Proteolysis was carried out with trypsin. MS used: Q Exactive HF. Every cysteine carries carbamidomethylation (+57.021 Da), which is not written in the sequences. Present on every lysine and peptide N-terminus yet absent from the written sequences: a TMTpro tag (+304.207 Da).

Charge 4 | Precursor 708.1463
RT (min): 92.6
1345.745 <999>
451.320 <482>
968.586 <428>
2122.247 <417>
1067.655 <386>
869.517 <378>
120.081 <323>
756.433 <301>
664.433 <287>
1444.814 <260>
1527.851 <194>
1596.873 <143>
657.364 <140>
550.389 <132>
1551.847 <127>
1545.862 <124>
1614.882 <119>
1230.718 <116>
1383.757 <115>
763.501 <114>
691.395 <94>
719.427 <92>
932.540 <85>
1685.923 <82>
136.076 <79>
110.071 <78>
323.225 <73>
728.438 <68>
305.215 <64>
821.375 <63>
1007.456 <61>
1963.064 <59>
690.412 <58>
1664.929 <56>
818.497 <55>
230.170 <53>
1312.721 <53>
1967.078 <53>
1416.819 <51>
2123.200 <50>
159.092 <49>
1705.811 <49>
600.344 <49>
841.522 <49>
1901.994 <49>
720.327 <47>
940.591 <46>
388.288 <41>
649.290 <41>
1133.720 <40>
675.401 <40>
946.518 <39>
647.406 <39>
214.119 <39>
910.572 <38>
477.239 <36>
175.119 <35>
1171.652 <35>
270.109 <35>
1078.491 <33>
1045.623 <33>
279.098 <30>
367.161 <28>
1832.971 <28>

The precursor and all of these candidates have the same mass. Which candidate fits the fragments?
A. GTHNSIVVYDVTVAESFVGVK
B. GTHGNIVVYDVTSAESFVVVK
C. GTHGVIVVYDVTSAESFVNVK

Choose C, GTHGVIVVYDVTSAESFVNVK.

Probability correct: 99%
What each peak is: 110.071 = immonium H; 120.081 = immonium F; 136.076 = immonium Y; 214.119 = VN internal; 279.098 = YD internal; 305.215 = cleaved tag; 451.320 = y1; 550.389 = y2; 600.344 = b3; 647.406 = y3-NH3; 657.364 = b4; 664.433 = y3; 728.438 = a5; 756.433 = b5; 763.501 = y4; 841.522 = a6; 869.517 = b6; 910.572 = y5; 940.591 = a7; 968.586 = b7; 1067.655 = b8; 1230.718 = b9; 1345.745 = b10; 1416.819 = a11; 1444.814 = b11; 1527.851 = b12-H2O; 1545.862 = b12; 1614.882 = b13-H2O; 1685.923 = b14-H2O; 1832.971 = b15; 1901.994 = b16-H2O